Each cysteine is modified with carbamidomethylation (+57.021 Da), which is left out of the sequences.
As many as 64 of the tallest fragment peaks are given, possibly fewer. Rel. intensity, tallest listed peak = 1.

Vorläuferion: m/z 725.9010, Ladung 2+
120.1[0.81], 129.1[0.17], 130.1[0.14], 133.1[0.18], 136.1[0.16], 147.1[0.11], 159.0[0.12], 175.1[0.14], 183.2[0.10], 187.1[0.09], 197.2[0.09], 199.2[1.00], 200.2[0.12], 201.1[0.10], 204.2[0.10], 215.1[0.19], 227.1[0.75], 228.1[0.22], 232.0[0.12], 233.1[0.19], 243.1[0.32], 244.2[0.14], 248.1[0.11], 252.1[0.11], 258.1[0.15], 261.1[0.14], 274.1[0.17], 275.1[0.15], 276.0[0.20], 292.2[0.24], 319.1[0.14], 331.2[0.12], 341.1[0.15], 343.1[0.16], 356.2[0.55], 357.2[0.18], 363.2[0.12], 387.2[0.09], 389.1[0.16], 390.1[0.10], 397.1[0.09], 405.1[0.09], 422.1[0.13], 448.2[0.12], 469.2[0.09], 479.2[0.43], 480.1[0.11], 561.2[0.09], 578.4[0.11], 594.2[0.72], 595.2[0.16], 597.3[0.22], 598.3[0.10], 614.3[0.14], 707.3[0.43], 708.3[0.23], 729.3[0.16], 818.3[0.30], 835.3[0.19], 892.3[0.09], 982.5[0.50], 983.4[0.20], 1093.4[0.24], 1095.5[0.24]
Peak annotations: 120.1 -> F immonium, 129.1 -> y1-H2O, 147.1 -> y1, 199.2 -> a2, 227.1 -> b2, 258.1 -> y2-NH3, 275.1 -> y2, 356.2 -> b3, 357.2 -> b3 isotope, 405.1 -> y3-NH3, 422.1 -> y3, 469.2 -> b4, 479.2 -> y4, 480.1 -> y4 isotope, 594.2 -> y5, 595.2 -> y5 isotope, 707.3 -> y6, 708.3 -> y6 isotope, 835.3 -> y7, 982.5 -> y8, 983.4 -> y8 isotope, 1095.5 -> y9
Peptide call: LLELFQIN[+0.9840]GFQK (confidence 99%)
PTMs: deamidation on N8 | Precursor mass error: +0.5 ppm | Cleavages seen: 10 of 11

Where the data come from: This sample is of Plasmodium berghei anka origin. Recorded for this sample: strain: ANKA. Fragment tolerance: 0.5 m/z.